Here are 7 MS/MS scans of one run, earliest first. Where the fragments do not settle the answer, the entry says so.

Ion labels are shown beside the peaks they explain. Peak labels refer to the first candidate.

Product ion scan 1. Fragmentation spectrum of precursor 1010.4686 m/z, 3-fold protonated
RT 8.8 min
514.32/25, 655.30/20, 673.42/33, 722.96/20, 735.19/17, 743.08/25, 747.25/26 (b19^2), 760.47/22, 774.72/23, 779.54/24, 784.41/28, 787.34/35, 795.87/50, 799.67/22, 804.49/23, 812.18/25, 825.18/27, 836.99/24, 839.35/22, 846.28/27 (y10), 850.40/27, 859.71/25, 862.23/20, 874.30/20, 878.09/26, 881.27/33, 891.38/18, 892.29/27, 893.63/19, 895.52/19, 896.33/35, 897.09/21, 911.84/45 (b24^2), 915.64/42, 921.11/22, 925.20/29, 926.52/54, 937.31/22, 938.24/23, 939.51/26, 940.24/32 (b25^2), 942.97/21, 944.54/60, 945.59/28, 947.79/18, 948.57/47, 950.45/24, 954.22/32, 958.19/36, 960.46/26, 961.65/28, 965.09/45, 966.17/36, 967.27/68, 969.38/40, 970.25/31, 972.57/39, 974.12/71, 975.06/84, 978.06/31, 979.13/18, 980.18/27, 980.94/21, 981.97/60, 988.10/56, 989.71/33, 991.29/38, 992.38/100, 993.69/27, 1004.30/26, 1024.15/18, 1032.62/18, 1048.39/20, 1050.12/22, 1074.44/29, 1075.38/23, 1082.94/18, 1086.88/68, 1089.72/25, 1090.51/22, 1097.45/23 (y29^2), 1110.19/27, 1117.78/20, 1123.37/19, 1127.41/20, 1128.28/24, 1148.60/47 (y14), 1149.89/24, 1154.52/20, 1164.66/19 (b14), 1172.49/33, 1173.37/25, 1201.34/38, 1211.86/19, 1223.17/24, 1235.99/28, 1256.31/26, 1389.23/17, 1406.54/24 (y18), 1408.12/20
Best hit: AGGYSKAAGAMAGAAGGSGAGGSGGASGSGPSGLGSGSK at M+2 (low)

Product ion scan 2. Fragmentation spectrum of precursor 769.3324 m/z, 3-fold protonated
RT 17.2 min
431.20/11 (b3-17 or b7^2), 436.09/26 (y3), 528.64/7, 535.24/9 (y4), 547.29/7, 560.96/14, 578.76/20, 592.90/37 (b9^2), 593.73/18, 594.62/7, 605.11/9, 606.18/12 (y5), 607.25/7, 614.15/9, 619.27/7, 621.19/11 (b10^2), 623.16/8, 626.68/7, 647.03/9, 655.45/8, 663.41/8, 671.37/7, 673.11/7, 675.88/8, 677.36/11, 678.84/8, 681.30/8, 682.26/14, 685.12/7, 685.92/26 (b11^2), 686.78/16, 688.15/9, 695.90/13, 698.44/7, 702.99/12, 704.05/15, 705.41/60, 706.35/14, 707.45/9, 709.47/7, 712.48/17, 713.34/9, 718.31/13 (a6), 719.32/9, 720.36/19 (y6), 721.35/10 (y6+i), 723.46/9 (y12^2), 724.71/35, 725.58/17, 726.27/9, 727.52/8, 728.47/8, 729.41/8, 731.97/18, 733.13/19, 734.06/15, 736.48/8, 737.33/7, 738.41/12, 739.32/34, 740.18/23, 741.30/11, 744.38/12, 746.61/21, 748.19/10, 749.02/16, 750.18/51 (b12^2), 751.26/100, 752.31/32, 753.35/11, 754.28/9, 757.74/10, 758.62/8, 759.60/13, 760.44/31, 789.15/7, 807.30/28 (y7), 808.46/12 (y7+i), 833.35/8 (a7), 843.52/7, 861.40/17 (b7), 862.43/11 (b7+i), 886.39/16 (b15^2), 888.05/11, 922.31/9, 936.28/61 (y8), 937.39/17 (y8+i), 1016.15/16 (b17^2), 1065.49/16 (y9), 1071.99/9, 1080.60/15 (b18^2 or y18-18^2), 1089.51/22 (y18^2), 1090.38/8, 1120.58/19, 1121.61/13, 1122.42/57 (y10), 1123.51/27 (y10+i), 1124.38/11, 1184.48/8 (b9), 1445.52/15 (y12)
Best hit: KYRNPSN(deam)C(cam)YGEESNAVC(cam)EK (low); alternatively KYRN(deam)PSNC(cam)YGEESNAVC(cam)EK (very low)
The site of the modification is ambiguous.

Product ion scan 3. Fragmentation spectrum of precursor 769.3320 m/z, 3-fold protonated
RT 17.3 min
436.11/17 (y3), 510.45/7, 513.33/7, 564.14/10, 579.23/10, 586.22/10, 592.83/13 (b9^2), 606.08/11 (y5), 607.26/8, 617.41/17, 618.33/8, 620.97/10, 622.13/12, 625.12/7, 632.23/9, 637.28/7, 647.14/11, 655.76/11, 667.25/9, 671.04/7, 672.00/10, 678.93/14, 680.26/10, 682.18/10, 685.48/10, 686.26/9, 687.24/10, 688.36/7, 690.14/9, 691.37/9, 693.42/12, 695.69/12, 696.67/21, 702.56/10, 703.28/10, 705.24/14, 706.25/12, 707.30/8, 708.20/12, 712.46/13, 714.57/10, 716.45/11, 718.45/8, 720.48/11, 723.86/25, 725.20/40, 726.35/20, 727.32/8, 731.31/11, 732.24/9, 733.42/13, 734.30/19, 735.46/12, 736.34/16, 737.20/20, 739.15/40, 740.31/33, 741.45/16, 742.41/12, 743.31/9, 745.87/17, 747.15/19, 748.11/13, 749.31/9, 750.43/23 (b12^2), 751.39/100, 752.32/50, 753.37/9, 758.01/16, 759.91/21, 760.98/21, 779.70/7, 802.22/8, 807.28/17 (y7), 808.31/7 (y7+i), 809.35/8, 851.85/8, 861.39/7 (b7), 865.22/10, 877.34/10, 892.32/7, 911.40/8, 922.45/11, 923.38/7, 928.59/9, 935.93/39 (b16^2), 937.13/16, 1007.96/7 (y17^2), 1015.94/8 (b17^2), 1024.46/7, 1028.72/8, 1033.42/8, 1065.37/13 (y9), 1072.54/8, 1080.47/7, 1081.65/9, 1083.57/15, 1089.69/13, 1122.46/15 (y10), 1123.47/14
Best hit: KYRNPSN(deam)C(cam)YGEESNAVC(cam)EK (low); alternatively KYRN(deam)PSNC(cam)YGEESNAVC(cam)EK (low)
The site of the modification is ambiguous.

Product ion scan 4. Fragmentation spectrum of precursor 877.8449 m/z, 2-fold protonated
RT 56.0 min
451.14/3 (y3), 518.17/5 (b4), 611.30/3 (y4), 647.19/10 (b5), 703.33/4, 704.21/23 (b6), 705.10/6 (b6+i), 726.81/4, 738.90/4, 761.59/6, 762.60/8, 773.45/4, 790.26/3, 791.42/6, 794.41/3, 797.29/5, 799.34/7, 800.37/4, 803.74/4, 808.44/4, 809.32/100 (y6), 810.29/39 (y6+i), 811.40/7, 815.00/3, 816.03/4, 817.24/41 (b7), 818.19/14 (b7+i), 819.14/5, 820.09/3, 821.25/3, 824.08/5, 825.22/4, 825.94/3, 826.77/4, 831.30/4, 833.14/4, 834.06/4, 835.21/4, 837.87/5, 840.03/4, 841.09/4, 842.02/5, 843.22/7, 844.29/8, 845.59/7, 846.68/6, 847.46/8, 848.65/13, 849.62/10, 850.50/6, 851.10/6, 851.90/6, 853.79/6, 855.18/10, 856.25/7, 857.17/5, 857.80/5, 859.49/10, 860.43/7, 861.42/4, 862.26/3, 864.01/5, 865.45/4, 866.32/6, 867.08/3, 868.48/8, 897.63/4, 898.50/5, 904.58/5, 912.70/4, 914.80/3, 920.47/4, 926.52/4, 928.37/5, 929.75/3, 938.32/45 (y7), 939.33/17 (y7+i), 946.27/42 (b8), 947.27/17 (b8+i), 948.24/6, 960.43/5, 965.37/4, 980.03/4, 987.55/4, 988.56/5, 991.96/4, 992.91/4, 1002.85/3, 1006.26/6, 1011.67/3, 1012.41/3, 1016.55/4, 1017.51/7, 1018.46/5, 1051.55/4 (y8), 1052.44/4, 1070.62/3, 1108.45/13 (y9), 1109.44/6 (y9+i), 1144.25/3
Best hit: C(pyrocam)C(cam)VDEGLEPTC(cam)FER (moderate)

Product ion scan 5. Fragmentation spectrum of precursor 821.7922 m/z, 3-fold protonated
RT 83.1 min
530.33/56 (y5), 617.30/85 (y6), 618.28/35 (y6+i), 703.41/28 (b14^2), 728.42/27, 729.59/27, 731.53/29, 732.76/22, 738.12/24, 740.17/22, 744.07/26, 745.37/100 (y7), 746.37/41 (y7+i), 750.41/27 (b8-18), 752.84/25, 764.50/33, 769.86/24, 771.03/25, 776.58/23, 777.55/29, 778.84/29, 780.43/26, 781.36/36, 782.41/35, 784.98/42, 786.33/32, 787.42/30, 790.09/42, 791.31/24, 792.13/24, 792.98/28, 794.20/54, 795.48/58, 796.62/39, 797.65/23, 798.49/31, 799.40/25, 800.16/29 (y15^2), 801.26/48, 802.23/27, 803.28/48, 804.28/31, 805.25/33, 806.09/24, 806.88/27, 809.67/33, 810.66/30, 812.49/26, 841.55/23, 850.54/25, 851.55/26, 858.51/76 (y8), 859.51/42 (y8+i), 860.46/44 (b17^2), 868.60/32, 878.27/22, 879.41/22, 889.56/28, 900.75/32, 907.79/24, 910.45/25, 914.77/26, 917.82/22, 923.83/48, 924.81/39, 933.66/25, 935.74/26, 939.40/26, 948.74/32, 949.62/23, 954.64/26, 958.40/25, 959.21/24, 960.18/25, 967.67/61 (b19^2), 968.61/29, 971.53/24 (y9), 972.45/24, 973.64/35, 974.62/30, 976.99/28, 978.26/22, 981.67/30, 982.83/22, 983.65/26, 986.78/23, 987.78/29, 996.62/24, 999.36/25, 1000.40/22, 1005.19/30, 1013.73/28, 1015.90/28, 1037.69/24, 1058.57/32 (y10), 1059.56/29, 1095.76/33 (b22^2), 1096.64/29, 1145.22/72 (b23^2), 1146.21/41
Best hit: IAVSKPN(deam)GPLADLQSLLQSGAQVR (moderate); alternatively IAVSKPNGPLADLQ(deam)SLLQSGAQVR (very low)
The site of the modification is ambiguous.

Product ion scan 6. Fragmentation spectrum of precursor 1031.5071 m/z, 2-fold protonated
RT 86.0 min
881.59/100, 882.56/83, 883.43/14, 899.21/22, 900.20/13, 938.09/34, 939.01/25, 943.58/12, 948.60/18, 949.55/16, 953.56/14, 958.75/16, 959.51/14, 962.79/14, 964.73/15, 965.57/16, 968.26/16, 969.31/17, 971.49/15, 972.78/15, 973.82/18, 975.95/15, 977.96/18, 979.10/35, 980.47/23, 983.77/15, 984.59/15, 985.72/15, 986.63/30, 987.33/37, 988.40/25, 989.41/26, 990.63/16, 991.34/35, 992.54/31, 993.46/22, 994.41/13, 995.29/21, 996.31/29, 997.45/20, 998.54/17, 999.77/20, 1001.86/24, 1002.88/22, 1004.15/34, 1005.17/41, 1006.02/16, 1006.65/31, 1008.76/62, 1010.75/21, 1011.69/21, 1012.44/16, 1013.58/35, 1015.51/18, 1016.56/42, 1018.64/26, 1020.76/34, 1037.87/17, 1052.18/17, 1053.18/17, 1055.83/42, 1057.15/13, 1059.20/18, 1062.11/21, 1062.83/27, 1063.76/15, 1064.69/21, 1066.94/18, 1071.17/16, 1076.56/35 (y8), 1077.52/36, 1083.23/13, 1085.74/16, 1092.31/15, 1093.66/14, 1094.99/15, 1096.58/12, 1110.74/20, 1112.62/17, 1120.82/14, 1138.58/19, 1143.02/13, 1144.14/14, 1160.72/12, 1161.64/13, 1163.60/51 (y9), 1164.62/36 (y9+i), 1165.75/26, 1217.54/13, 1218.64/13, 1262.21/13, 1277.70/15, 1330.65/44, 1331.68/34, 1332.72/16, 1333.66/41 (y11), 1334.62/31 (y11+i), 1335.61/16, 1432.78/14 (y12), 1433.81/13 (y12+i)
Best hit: EGQDAEVGLSPWQVMLFR (very low)

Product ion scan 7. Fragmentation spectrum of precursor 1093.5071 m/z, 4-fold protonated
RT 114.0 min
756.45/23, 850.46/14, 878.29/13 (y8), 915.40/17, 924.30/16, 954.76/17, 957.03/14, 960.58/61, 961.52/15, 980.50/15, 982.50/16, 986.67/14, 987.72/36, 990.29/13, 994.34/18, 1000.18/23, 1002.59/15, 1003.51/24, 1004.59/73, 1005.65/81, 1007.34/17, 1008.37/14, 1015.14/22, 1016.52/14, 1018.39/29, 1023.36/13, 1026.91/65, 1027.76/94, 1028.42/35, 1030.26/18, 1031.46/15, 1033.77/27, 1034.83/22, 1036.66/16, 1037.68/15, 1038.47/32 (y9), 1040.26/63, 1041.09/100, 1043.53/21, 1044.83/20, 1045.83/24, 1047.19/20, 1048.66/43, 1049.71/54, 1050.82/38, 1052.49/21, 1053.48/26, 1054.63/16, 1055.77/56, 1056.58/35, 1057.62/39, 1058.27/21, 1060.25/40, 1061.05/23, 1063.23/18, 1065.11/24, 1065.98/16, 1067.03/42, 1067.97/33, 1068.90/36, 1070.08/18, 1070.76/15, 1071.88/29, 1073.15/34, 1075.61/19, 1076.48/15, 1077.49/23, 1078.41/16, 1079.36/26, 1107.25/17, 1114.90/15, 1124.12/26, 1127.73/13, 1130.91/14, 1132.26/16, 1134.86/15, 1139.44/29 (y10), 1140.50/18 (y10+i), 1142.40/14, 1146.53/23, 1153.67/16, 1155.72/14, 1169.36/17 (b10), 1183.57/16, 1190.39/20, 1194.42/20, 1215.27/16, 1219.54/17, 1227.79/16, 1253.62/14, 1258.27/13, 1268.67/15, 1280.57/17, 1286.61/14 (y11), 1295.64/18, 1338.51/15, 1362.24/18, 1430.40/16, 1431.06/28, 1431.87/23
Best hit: FGMDKIYEGQVEVNGGEYNVESIDGQPGAFTC(cam)YLDAGLAR at M+1 (moderate); alternatively FGMDKIYEGQVEVN(deam)GGEYNVESIDGQPGAFTC(cam)YLDAGLAR (very low)
Deamidation and a 13C precursor both add about 1 Da.

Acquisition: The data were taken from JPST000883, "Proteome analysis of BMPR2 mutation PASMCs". The biological material was derived from Mus musculus. Sample details: material: pulmonary artery smooth muscle cells; genotype: BMPR2 mutant, PERK conditional knockout; treatment: hypoxia. Digestion: trypsin. Data were collected on Orbitrap Fusion ETD. The fragment scans are low resolution (about ±0.5 m/z).